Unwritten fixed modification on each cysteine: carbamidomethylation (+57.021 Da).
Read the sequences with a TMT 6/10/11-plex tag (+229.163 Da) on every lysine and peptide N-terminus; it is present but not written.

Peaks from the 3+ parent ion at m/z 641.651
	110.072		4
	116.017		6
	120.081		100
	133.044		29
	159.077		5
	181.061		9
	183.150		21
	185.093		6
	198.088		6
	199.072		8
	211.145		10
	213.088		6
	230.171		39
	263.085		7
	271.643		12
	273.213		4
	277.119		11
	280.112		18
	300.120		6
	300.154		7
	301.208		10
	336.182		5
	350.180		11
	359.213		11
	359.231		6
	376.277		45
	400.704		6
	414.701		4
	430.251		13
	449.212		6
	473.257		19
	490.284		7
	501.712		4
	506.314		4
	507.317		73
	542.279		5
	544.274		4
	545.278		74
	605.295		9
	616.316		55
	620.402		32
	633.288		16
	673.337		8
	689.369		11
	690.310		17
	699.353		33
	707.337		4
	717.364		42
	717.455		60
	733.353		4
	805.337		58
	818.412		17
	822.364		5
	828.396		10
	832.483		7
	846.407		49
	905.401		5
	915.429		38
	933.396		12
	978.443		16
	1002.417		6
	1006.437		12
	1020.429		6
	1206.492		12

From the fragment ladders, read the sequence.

Precursor neutral mass is 1921.931 Da (m/z 641.651, charge state 3+).

y fragments, read from the C-terminus, starting with one water and one proton (19.018):
y1 376.277: +357.259 = K(+229.16)
y2 507.317: +131.040 = M
y3 620.402: +113.085 = L/I
y4 717.455: +97.053 = P
y5 832.483: +115.028 = D
What remains between the final y ion and the whole peptide (MH+)? 1090.46 = residues left unassigned

We read the b series from the N-terminus, starting from a proton (1.007):
b1 359.213: +358.206 = E with the terminal +229.16
b2 473.257: +114.044 = N
b3 633.288: +160.031 = C(+57.02)
b4 690.310: +57.022 = G
b5 805.337: +115.027 = tentatively D
b6 933.396: +128.059 = Q
b7 1020.429: +87.033 = S
b? 1206.492: +186.063 = possibly W, or A + D, or E + G (order not shown)

The complement of y 832.483 lies 71.03 from b 1020.429: A

These singly charged ions give only part of the sequence: ENCG(115.027 Da)QSADPLMK. L is written for L/I.

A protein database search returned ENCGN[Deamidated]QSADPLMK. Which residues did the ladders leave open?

Gap 115.027 -> N[Deamidated] (115.027)
Whole peptide: calculated 1921.928 Da, measured 1921.931.

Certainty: very strong, 98%
Fragment assignments: 133.04 [Imm-C(cam)], 230.17 [intact tag], 359.21 [b1], 359.23 [y4^2+], 376.28 [y1], 473.26 [b2], 507.32 [y2], 605.30 [a3], 620.40 [y3], 633.29 [b3], 690.31 [b4], 717.46 [y4], 805.34 [b5], 832.48 [y5], 905.40 [a6], 933.40 [b6], 1002.42 [b7-H2O], 1020.43 [b7], 1206.49 [b9]